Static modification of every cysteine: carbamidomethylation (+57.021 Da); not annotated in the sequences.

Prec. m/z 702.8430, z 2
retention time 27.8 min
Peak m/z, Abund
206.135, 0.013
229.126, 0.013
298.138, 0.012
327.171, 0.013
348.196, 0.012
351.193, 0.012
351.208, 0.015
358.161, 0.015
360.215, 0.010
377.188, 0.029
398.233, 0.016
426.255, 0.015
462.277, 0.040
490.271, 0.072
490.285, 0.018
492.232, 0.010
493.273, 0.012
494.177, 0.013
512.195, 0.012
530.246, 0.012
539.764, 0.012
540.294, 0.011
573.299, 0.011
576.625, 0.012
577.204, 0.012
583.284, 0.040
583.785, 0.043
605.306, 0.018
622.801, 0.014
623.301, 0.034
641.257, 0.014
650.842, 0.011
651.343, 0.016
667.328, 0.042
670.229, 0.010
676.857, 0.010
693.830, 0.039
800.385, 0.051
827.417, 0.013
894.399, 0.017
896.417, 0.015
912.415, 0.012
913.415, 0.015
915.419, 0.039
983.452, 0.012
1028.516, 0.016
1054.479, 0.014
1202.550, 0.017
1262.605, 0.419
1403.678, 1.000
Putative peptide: AAPHLDGSYAAFGK
Reliability: 0.99
Chemical formula: C64H93N17O19 | Theoretical neutral mass: 1403.6834 Da | Error: -8.5 ppm | Matched intensity: 42% | Bond coverage: 9 of 13 | Measured neutral mass: 1403.671 Da
Fragment assignments:
351.208  y3
377.188  b4
462.277  a5
490.271  b5
492.232  b10++
493.273  y5
583.284  y11++
583.785  y11++ M+1
605.306  b6
622.801  y12-H2O++
623.301  y12-NH3++
667.328  y13++
693.830  precursor-H2O++
800.385  y8
894.399  b9-H2O
912.415  b9
915.419  y9
983.452  b10
1028.516  y10
1054.479  b11
1262.605  y12

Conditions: The peptides come from proteins digested with trypsin.